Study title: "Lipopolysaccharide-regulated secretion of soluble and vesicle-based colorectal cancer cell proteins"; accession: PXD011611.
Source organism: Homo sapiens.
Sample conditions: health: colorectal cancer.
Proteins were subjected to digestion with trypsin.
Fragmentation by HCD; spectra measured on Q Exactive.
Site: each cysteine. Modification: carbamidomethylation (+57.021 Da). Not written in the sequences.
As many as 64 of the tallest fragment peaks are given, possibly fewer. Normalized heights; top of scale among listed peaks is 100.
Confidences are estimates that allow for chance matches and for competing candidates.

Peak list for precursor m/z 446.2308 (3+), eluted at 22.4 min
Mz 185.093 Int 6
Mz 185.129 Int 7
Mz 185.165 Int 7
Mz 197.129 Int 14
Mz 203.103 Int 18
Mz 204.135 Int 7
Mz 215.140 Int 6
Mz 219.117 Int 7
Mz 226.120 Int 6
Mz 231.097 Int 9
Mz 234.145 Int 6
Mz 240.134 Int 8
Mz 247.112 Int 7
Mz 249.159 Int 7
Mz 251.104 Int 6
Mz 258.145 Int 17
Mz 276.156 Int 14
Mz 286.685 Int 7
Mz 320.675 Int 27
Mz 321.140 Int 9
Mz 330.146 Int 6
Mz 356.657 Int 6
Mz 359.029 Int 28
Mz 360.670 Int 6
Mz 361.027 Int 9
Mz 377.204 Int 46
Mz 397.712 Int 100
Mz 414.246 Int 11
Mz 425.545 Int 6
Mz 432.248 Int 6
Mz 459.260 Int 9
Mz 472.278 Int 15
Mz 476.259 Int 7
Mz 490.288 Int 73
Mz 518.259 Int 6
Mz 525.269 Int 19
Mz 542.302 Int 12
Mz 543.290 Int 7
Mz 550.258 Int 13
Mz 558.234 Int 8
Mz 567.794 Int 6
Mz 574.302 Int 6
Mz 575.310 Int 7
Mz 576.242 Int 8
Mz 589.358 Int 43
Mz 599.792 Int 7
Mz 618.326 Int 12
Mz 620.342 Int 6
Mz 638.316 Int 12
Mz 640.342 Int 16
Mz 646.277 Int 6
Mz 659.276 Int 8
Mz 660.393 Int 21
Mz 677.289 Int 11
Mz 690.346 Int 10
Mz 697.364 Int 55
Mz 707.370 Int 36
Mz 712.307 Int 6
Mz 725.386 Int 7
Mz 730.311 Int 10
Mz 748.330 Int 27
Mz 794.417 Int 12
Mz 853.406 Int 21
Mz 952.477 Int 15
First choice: CEKGTTAVLTEK - 0.99
Mass error: +0.1 ppm
Share of listed intensity explained: 31%
Backbone bonds with an ion: 6 of 11
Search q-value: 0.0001
Protein match: Proteasome subunit beta type-7 (PSMB7, Q99436)
Species: Homo sapiens
Order not shown by the fragments: C1-T5, E11-K12
Peak labels: 258.145 y2-H2O; 276.156 y2; 330.146 b6-H2O 2+; 377.204 y3; 472.278 y4-H2O; 490.288 y4; 558.234 b5-H2O; 576.242 b5; 589.358 y5; 659.276 b6-H2O; 660.393 y6; 677.289 b6; 748.330 b7